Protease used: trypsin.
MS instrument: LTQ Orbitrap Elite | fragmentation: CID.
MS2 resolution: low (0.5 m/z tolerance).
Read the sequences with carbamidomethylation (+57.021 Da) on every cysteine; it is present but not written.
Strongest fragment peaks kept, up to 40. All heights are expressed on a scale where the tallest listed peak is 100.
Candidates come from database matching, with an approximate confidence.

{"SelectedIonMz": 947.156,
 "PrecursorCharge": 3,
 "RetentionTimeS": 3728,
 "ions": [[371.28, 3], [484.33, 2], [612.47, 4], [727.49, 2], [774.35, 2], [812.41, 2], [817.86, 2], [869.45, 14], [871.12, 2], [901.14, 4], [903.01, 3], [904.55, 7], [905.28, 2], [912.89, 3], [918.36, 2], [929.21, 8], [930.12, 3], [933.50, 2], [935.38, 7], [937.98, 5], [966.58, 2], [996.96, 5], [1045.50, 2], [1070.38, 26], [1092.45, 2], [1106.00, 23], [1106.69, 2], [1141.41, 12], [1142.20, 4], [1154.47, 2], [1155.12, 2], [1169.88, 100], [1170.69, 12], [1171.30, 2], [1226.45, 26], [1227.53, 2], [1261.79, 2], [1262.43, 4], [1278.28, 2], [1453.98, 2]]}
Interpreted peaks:
- 933.50: y8
- 727.49: y12++
- 904.55: y16++
- 996.96: y18++
- 1070.38: y19++
- 1106.00: y20++
- 1141.41: y21++
- 1169.88: y22++
- 1226.45: y23++
- 1261.79: y24++
- 371.28: b4-H2O
Match: ESTALGAAFLAGLAIGYWNDLDEVKSK
Certainty: 0.90
Mods: none
Chemical formula: C129H199N31O41
Calculated monoisotopic mass: 2838.4440 Da
Measured neutral mass: 2838.446 Da
Residues whose order the peaks leave open: E1-T3, L10-A11, G12-I15, G16-N19, D20-K27